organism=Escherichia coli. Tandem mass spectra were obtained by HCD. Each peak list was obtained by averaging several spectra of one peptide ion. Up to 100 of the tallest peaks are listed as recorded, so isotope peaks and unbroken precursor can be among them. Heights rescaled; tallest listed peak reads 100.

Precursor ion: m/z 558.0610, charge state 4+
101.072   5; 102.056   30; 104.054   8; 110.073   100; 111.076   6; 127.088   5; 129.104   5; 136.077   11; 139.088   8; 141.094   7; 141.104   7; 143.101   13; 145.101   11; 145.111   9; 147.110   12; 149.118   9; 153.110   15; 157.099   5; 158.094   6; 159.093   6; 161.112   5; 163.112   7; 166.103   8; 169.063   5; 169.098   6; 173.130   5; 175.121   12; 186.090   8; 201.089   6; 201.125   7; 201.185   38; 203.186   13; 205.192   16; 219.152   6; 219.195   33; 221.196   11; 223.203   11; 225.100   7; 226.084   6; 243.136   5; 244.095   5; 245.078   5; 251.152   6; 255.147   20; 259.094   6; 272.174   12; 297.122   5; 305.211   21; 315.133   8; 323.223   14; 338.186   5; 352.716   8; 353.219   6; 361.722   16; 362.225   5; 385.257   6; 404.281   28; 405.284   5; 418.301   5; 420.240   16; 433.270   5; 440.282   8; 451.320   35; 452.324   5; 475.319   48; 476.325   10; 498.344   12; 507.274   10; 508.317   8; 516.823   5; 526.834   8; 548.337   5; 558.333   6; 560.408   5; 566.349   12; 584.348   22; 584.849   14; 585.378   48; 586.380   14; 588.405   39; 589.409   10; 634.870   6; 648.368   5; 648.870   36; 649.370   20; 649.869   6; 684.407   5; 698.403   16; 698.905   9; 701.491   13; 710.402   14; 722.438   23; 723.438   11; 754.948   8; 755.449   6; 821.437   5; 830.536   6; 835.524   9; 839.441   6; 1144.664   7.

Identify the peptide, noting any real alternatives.
(itraq8)-VALIENAEFVEGSDK(itraq8) (confidence 0.99)

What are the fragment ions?
102.056 is imm. E, 297.122 is internal ENA-H2O, 305.211 is tag ion, 315.133 is internal ENA, 404.281 is b1, 405.284 is b1 isotope, 451.320 is y1, 452.324 is y1 isotope, 475.319 is b2, 476.325 is b2 isotope, 548.337 is y2-H2O, 560.408 is a3, 566.349 is y2, 588.405 is b3, 589.409 is b3 isotope, 701.491 is b4, 710.402 is y4, 821.437 is y12++, 830.536 is b5, 839.441 is y5, 1144.664 is b8

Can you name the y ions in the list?
y1, y2, y4, y5 and y12.

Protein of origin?
Methionine--tRNA ligase (metG, P00959), residues 583 to 597.

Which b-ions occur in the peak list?
b1, b2, b3, b4, b5 and b8.

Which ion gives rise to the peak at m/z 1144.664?
The ion at m/z 1144.664 is b8, corresponding to the first 8 residues (VALIENAE), charge 1+.